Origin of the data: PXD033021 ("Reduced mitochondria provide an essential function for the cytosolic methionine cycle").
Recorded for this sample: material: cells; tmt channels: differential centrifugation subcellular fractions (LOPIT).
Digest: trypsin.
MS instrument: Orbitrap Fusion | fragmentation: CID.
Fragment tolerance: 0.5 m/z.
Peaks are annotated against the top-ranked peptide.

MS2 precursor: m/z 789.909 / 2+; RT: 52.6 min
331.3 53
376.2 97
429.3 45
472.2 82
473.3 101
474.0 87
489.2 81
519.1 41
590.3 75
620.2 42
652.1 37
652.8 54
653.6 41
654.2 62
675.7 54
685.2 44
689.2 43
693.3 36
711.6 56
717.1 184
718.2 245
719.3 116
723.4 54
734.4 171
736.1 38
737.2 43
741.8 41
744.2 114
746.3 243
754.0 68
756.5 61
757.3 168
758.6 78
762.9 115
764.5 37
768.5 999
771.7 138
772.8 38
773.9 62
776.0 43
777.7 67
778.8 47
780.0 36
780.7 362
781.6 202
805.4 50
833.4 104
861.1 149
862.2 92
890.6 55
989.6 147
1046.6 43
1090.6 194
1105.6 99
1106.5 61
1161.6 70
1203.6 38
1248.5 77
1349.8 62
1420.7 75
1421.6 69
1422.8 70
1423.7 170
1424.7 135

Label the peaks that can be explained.
780.7 precursor-18^2 | 746.3 y7 | 1090.6 b9 | 734.4 b5 | 989.6 b8 | 833.4 b6 | 472.2 y4-17 | 489.2 y4 | 1248.5 y12 | 590.3 y5 | 1161.6 y11 | 890.6 b7 | 331.3 b1 | 620.2 b4

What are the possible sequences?
1) [+229.1629]-TSTTNVGVTPC[+57.0215]GR, very high

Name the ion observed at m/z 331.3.
The ion at m/z 331.3 is b1, corresponding to the first residue (T), charge 1+.

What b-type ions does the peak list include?
b1, b4, b5, b6, b7, b8 and b9.

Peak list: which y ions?
y4, y5, y7, y11 and y12.